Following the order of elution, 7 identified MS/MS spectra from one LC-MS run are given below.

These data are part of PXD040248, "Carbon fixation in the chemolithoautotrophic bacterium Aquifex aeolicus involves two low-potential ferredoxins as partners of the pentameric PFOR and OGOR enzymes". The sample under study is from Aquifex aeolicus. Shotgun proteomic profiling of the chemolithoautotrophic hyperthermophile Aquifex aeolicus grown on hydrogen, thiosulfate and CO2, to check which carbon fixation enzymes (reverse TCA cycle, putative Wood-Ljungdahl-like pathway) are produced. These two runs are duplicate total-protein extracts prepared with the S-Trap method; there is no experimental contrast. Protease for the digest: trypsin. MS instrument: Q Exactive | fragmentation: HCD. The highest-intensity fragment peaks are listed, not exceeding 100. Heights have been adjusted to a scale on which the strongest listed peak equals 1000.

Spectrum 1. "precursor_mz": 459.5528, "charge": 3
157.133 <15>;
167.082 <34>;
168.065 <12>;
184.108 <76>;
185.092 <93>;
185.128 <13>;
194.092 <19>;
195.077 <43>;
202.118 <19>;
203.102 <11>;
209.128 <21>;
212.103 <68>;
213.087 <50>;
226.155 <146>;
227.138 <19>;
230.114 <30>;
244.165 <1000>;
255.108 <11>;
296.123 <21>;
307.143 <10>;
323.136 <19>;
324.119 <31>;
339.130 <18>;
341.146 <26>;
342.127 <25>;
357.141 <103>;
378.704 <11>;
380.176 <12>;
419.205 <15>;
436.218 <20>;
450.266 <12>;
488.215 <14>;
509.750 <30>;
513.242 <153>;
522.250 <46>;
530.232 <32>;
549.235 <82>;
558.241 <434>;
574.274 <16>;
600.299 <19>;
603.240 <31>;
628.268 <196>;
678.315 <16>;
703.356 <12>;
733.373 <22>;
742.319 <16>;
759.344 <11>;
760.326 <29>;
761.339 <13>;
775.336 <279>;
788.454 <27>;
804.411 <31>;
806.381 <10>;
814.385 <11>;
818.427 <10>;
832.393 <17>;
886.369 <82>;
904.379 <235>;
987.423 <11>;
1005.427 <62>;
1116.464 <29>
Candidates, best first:
1. QTEFDRPGSDPK: 0.99
Modified residues: none
Intensity explained: 54%
Protein's organism: Aquifex aeolicus
Order not shown by the fragments: Q1-T2, P7-D10, P11-K12
Peak assignments: y2 (244.165), b10-H2O++ (558.241), y2-H2O (226.155), PGSD internal (357.141), b2-H2O (212.103), b2-NH3 (213.087), b5-H2O (603.240), b2 (230.114), y9++ (509.750), b10-NH3 (1116.464), b6-NH3 (760.326), b3-H2O (341.146), b3-NH3 (342.127), y8++ (436.218), y2-NH3 (227.138), a2 (202.118), y6 (600.299), y10++ (574.274), FDR internal (419.205), b4-H2O (488.215), b6-H2O++ (380.176), y7++ (378.704), b6-H2O (759.344)

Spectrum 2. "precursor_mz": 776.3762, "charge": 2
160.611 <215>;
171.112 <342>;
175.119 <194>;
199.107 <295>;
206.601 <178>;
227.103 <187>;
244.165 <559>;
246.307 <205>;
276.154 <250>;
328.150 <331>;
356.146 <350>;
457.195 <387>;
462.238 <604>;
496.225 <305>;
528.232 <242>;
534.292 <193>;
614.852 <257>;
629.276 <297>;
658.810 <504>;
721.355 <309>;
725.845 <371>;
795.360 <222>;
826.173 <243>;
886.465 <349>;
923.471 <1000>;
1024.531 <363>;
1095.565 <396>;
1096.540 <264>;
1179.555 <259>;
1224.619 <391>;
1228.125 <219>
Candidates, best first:
1. TPEEATPHQVWEK: 0.99
Modified residues: none
Intensity explained: 59%
Protein's organism: Aquifex aeolicus
Order not shown by the fragments: P7-Q9, E12-K13
Peak assignments: y7 (923.471), y3 (462.238), y9 (1095.565), y10 (1224.619), b4 (457.195), y12++ (725.845), y8 (1024.531), PEE internal (356.146), a2 (171.112), b3 (328.150), b9++ (496.225), b6 (629.276), b2 (199.107), y2 (276.154), b5 (528.232), PE internal (227.103)

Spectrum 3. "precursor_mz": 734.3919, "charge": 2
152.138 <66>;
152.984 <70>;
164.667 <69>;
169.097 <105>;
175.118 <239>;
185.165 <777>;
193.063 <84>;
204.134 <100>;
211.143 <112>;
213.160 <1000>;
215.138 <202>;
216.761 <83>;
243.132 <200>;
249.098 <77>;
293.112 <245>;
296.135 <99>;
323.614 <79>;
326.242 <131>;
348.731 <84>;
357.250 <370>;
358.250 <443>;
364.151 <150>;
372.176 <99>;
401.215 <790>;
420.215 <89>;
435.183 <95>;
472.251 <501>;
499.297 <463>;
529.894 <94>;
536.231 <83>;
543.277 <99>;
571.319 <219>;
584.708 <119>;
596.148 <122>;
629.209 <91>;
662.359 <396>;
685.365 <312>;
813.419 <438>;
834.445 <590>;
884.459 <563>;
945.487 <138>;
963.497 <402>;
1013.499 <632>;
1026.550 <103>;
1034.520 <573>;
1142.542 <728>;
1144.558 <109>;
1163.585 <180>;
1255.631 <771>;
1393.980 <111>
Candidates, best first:
1. IVIEEAQNVAPER: 0.99
Modified residues: none
Intensity explained: 56%
Protein's organism: Aquifex aeolicus
Order not shown by the fragments: I1-V2, P11-E12
Peak assignments: b2 (213.160), y3 (401.215), a2 (185.165), y11 (1255.631), y10 (1142.542), y9 (1013.499), y8 (884.459), y4 (472.251), y7 (813.419), y6 (685.365), y1 (175.118), y5 (571.319), IE-CO internal (215.138), IE internal (243.132), b3 (326.242), AP internal (169.097), IEE internal (372.176)

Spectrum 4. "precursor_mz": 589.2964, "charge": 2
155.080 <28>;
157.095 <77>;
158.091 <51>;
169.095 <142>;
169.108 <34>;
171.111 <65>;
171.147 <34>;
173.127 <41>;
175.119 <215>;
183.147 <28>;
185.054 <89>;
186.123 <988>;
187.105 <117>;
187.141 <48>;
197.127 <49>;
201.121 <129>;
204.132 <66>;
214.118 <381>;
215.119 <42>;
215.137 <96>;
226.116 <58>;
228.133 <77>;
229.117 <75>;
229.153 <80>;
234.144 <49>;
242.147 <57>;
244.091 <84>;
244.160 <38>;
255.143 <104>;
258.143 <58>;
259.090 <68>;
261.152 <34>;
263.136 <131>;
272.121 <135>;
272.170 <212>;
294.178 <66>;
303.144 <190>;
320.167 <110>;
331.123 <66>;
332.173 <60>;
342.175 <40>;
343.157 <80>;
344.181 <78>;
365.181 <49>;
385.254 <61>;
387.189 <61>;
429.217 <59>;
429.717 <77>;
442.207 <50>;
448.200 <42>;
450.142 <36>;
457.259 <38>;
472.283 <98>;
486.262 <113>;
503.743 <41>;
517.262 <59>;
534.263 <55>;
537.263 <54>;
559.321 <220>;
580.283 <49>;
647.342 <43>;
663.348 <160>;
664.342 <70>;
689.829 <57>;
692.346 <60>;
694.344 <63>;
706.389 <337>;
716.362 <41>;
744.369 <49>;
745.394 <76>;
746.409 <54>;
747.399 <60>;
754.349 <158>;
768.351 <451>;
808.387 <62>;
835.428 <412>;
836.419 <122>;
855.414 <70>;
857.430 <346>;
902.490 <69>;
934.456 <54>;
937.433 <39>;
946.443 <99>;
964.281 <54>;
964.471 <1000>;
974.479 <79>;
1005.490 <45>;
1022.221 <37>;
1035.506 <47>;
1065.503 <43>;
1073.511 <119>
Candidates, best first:
1. NVEEFSSIPR: 0.99
Modified residues: none
Intensity explained: 45%
Protein's organism: Aquifex aeolicus
Order not shown by the fragments: N1-V2
Peak assignments: y8 (964.471), a2 (186.123), y7 (835.428), b2 (214.118), y6 (706.389), y5 (559.321), y1 (175.119), y2 (272.170), SI internal (201.121), y2-NH3 (255.143), y4 (472.283), b3 (343.157), VE internal (229.117), EE internal (259.090), y3 (385.254), y1-NH3 (158.091), parent-H2O++ (580.283), b2 13C (215.119), SI-CO internal (173.127)

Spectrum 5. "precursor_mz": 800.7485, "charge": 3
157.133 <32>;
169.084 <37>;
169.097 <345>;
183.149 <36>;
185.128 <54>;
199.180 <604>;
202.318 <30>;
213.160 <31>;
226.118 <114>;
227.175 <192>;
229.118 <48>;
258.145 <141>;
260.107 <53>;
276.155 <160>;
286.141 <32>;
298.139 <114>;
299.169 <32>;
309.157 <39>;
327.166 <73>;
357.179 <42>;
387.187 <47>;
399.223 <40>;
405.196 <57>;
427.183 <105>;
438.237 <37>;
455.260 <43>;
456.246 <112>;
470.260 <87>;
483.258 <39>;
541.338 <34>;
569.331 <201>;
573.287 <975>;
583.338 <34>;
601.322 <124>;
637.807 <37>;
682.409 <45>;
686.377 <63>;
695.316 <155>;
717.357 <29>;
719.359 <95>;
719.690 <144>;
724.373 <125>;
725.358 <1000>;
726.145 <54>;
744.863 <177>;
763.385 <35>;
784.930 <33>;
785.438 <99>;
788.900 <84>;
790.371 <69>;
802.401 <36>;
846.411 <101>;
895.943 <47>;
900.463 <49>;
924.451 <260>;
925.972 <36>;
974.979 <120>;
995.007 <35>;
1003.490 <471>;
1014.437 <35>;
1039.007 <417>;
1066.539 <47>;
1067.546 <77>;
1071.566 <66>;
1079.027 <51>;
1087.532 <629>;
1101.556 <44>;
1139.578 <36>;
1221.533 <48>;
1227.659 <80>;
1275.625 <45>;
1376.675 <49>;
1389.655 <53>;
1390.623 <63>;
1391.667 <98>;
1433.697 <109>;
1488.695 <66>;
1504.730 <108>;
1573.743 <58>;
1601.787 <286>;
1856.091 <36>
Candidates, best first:
1. IIPAGTGVDEYREVDVIPAEEK: 0.99
Modified residues: none
Intensity explained: 65%
Protein's organism: Aquifex aeolicus
Order not shown by the fragments: Y11-V14, P18-A19, E21-K22
Peak assignments: y20+++ (725.358), y5 (573.287), y20++ (1087.532), a2 (199.180), y18++ (1003.490), y19++ (1039.007), PA internal (169.097), y16++ (924.451), b2 (227.175), y2 (276.155), y2-H2O (258.145), y12++ (724.373), y17++ (974.979), PAG internal (226.118), PAE internal (298.139), PAEE internal (427.183), y14++ (846.411), y7 (785.438), y13++ (788.900), PAGT internal (327.166), y6 (686.377), y3 (405.196), y20-NH3++ (1079.027), y8 (900.463), EV internal (229.118), y3-H2O (387.187), y15++ (895.943), PAGTGV internal (483.258), VI internal (213.160)

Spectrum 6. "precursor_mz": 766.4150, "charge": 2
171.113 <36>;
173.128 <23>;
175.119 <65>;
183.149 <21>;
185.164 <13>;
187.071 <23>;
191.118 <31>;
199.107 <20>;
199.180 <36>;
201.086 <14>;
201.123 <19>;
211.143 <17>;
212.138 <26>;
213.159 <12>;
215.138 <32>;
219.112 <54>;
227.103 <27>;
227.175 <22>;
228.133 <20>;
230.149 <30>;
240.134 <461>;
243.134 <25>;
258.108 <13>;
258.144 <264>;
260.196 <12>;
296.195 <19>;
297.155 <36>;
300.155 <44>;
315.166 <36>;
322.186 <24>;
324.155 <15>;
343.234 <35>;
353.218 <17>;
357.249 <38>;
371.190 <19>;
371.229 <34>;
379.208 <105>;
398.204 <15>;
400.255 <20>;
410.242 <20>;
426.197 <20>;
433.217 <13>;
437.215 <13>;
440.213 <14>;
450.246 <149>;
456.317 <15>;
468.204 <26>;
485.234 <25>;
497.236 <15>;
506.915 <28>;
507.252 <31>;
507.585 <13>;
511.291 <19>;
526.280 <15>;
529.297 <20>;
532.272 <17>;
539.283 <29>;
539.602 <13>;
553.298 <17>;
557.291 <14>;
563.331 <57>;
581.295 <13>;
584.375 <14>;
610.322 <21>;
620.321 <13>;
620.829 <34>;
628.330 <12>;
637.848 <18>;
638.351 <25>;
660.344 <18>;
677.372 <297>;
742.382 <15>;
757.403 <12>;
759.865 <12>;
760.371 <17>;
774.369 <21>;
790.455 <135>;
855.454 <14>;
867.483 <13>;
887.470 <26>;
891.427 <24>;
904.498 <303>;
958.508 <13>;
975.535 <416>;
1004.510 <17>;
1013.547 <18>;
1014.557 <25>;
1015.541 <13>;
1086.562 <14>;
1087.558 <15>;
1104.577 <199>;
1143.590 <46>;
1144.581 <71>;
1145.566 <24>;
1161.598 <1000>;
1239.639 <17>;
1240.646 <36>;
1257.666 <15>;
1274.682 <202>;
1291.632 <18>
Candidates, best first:
1. GSILGEANINIAGFR: 0.99
Modified residues: none
Intensity explained: 80%
Protein's organism: Aquifex aeolicus
Order not shown by the fragments: G1-I3
Peak assignments: y11 (1161.598), b3-H2O (240.134), y9 (975.535), y8 (904.498), y6 (677.372), b3 (258.144), y12 (1274.682), y10 (1104.577), y4 (450.246), y7 (790.455), y3 (379.208), y11-NH3 (1144.581), y1 (175.119), y5 (563.331), y11-H2O (1143.590), LGE internal (300.155), IL-CO internal (199.180), LG internal (171.113), a4 (343.234), b4 (371.229), a3 (230.149), b6-H2O (539.283), y8-NH3 (887.470), y12++ 13C (638.351), y2 (322.186), GE internal (187.071), SI-CO internal (173.128), IL internal (227.175), b7-H2O (610.322), NI internal (228.133), b5-H2O (410.242), a6 (529.297), SI internal (201.123), LGEA internal (371.190), y12++ (637.848), y6-NH3 (660.344), b4-H2O (353.218), y12-NH3 (1257.666), y10-NH3 (1087.558), y10-H2O (1086.562), b9 (855.454), EA internal (201.086), b6 (557.291), y4-NH3 (433.217), GEA internal (258.108), y9-NH3 (958.508), parent-H2O++ (757.403), b7 (628.330)

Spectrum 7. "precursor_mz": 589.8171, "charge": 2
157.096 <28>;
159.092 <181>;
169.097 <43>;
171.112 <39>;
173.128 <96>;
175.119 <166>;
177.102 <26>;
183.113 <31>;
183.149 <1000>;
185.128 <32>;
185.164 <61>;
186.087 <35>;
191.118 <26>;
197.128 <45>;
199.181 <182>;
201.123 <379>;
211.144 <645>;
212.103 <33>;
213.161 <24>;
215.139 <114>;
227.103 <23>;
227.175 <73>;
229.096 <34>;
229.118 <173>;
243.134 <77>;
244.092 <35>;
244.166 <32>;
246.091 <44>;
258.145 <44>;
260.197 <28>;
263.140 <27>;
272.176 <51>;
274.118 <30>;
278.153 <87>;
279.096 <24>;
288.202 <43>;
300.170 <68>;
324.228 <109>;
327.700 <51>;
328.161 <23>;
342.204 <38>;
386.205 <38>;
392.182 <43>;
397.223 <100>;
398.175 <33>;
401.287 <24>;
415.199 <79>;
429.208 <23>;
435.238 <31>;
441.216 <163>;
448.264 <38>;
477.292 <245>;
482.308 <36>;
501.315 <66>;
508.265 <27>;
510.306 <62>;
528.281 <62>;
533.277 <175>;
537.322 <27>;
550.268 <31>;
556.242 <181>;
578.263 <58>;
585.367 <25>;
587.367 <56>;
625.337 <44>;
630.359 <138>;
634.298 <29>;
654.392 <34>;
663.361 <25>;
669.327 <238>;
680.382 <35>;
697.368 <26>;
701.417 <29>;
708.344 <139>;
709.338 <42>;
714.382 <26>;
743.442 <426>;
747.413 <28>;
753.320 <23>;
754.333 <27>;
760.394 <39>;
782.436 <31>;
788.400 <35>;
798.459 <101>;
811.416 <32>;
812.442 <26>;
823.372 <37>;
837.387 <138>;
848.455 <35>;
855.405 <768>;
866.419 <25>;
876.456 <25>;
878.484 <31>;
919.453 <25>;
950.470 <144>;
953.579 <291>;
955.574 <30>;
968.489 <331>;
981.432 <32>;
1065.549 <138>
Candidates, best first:
1. LPIWIDYMK: 0.99
Modified residues: none
Intensity explained: 56%
Protein's organism: Aquifex aeolicus
Order not shown by the fragments: M8-K9
Peak assignments: a2 (183.149), y6 (855.405), b2 (211.144), ID-CO internal (201.123), y7 (968.489), y5 (669.327), imm W (159.092), y4 (556.242), y8++ (533.277), ID internal (229.118), y3 (441.216), y7-H2O (950.470), y8 (1065.549), b3 (324.228), PIW internal (397.223), y2 (278.153), WID internal (415.199), IW internal (300.170), IWID internal (528.281), b4 (510.306), WIDY internal (578.263), IW-CO internal (272.176), PIWID internal (625.337), IDY internal (392.182), a4 (482.308), PIWIDY internal (788.400), DY internal (279.096)